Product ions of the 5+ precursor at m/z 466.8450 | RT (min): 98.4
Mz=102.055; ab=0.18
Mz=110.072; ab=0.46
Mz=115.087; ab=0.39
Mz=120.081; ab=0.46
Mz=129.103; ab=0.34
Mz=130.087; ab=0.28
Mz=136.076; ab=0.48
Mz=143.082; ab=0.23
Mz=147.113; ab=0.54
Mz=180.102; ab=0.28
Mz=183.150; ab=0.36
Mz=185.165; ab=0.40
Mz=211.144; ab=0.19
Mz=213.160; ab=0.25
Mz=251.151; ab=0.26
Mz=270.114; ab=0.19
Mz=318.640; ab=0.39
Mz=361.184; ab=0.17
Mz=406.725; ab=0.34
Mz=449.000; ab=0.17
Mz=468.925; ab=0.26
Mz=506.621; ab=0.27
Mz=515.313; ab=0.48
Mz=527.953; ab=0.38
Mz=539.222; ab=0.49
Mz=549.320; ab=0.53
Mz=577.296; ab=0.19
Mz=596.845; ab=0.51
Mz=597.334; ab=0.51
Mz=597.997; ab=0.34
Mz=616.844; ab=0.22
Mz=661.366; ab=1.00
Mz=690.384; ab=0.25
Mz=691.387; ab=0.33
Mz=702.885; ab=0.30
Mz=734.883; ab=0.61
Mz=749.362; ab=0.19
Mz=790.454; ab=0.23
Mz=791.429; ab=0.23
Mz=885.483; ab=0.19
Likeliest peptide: SQHGEPLLM(+15.99)EYSRQELLRK
Conf.: 0.90
Molecular formula: C100H164N30O32S | Theoretical neutral mass: 2329.1849 Da | Explained intensity: 57% | Bond coverage: 8 of 18 | Species: Homo sapiens | Residues the ladder does not order: S1-E5, S12-R18
Identified fragments:
Mz=102.055; ab=0.18; annotation=immonium E
Mz=110.072; ab=0.46; annotation=immonium H
Mz=115.087; ab=0.39; annotation=none
Mz=120.081; ab=0.46; annotation=none
Mz=129.103; ab=0.34; annotation=y1-H2O
Mz=130.087; ab=0.28; annotation=y1-NH3
Mz=136.076; ab=0.48; annotation=immonium Y
Mz=143.082; ab=0.23; annotation=none
Mz=147.113; ab=0.54; annotation=y1
Mz=180.102; ab=0.28; annotation=none
Mz=183.150; ab=0.36; annotation=internal PL-CO
Mz=185.165; ab=0.40; annotation=none
Mz=211.144; ab=0.19; annotation=internal PL
Mz=213.160; ab=0.25; annotation=none
Mz=251.151; ab=0.26; annotation=none
Mz=270.114; ab=0.19; annotation=b5^2
Mz=318.640; ab=0.39; annotation=b6^2
Mz=361.184; ab=0.17; annotation=none
Mz=406.725; ab=0.34; annotation=none
Mz=449.000; ab=0.17; annotation=none
Mz=468.925; ab=0.26; annotation=none
Mz=506.621; ab=0.27; annotation=none
Mz=515.313; ab=0.48; annotation=y8^2
Mz=527.953; ab=0.38; annotation=y12^3
Mz=539.222; ab=0.49; annotation=b5
Mz=549.320; ab=0.53; annotation=none
Mz=577.296; ab=0.19; annotation=none
Mz=596.845; ab=0.51; annotation=y9^2
Mz=597.334; ab=0.51; annotation=none
Mz=597.997; ab=0.34; annotation=y14^3
Mz=616.844; ab=0.22; annotation=none
Mz=661.366; ab=1.00; annotation=y10^2
Mz=690.384; ab=0.25; annotation=none
Mz=691.387; ab=0.33; annotation=none
Mz=702.885; ab=0.30; annotation=y11-CH4SO^2
Mz=734.883; ab=0.61; annotation=y11^2
Mz=749.362; ab=0.19; annotation=b7
Mz=790.454; ab=0.23; annotation=none
Mz=791.429; ab=0.23; annotation=y12^2
Mz=885.483; ab=0.19; annotation=none

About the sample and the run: The sample is from Homo sapiens. Experimental condition: method: Q Exactive, LC-MS/MS. The protein sample was treated with trypsin for digestion. The experiment used HCD for fragmentation.